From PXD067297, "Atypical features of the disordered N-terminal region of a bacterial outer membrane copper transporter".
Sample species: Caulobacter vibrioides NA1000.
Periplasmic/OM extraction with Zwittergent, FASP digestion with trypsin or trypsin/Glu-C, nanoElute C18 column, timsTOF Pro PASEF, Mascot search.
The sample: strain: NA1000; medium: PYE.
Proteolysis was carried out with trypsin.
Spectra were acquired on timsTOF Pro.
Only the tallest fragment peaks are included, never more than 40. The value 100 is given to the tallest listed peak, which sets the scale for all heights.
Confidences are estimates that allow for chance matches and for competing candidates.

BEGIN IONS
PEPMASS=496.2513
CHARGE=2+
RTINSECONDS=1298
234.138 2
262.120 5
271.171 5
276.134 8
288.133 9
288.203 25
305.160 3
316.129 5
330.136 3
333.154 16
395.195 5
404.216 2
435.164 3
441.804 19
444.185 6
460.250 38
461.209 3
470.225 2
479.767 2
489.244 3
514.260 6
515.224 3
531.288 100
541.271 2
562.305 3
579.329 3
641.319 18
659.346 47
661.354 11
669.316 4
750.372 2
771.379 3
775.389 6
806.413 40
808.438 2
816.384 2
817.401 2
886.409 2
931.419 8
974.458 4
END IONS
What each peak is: y5 at 531.29 | y6 at 659.35 | y7 at 806.41 | y4 at 460.25 | y2 at 288.20 | b3 at 333.15 | int(FQ) at 276.13 | y5-NH3 at 514.26 | b4-NH3 at 444.19 | b3-NH3 at 316.13 | int(NF) at 262.12 | y7-NH3 2+ at 395.20 | a3 at 305.16 | b5-NH3 at 515.22 | b4 at 461.21
Potential peptides:
1. ANFQAGDLR - 99%
Chemical formula: C42H66N14O14 | Theoretical neutral mass: 990.4883 Da | Mass error: -0.2 ppm | Explained intensity: 72% | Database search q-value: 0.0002 | Protein: TonB-dependent receptor (CCNA_01830, A0A0H3CAE7) | Species: Caulobacter vibrioides | Observed mass: 990.488 Da